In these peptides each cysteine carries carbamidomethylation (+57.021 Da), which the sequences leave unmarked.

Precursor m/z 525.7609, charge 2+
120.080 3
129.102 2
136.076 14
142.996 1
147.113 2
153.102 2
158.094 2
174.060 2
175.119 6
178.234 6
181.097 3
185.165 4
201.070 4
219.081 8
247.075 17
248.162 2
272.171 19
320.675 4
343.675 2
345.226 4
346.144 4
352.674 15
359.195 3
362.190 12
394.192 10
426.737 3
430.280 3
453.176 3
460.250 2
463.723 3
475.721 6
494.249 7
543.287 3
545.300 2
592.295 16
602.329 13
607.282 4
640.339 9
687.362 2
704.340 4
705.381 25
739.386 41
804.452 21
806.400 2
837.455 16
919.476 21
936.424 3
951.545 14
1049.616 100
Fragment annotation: 705.381: y6 | 804.452: y7 | 919.476: y8 | 247.075: b2 | 592.295: y5 | 219.081: a2 | 346.144: b3 | 359.195: y3-H2O | 248.162: y2 | 147.113: y1 | 129.102: y1-H2O | 687.362: y6-H2O
Proposed peptides:
* MDVINTETK, very high, 99%
Modified residues: none; Elemental formula: C43H75N11O17S; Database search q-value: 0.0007; Species: Trichoplusia ni

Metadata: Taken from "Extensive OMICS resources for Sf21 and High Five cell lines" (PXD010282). Species in the dataset: Spodoptera frugiperda and Trichoplusia ni. Sample conditions: strain: High Five; material: cells; extract: tryptic peptides, high pH reversed-phase prefractionated; method: MaxQuant Andromeda peak list, HCD FTMS. Digestion of the proteins employed trypsin. Peaks come from MaxQuant's processed lists, in which most multiply charged fragments are given as 1+.